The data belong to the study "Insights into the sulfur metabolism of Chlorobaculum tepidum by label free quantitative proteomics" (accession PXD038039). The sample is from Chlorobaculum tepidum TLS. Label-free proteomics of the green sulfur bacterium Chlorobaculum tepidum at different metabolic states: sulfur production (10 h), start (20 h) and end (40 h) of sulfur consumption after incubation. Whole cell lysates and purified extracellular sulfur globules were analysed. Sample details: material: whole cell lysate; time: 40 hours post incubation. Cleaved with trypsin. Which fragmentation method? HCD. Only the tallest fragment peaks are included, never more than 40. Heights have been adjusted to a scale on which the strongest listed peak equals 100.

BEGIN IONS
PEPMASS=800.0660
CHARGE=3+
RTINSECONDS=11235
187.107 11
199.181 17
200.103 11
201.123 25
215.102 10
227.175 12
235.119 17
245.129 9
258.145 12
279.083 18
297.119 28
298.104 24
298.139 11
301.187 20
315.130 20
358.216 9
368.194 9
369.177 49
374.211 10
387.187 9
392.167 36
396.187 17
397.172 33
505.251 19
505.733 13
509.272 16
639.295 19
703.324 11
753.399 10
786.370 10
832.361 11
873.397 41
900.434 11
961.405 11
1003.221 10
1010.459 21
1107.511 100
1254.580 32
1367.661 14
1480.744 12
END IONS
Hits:
- QADVLLMM[Oxidation]LLFPHSFSFEEK - likely
- QADVLLM[Oxidation]MLLFPHSFSFEEK - unlikely
Positional isomers that this scan does not fully resolve.
From protein: Glycosyl hydrolase, family 65 (CT0838, Q8KE52); Taxon: Chlorobaculum tepidum; Measured neutral mass: 2397.176 Da
Fragment ions, taking the likeliest candidate: [(187.107, "int. DV-CO"), (199.181, "int. LL-CO"), (200.103, "b2"), (215.102, "int. DV"), (227.175, "int. LL"), (235.119, "int. PH"), (245.129, "int. FP"), (258.145, "y2-H2O"), (279.083, "int. MM[Oxidation]"), (297.119, "b3-H2O"), (298.104, "b3-NH3"), (315.130, "b3"), (358.216, "int. LLM"), (374.211, "int. M[Oxidation]LL"), (387.187, "y3-H2O"), (392.167, "int. LMM[Oxidation]"), (396.187, "b4-H2O"), (397.172, "b4-NH3"), (505.251, "int. LLMM[Oxidation]"), (505.733, "y8 2+"), (509.272, "b5-H2O"), (639.295, "y5"), (703.324, "int. PHSFSF"), (753.399, "b7-H2O"), (786.370, "y6"), (873.397, "y7"), (900.434, "b8-H2O"), (1010.459, "y8"), (1107.511, "y9"), (1254.580, "y10"), (1367.661, "y11"), (1480.744, "y12")]